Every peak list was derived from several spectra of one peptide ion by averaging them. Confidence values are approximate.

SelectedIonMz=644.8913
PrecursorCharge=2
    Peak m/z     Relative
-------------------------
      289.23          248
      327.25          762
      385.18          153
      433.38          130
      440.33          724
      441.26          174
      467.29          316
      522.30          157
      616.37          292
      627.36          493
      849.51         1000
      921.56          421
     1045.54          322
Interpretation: ALLAAVPQL(+6)GAMK [60%]; or something else [40%]
Assignments:
- 327.25: y6 2+
- 849.51: y8
- 440.33: b5
- 522.30: b6-NH3
- 441.26: b5 isotope

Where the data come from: Material from Escherichia coli was analysed. Precursors were fragmented using HCD. Fragments were measured at unit resolution, so match them within 0.5 m/z.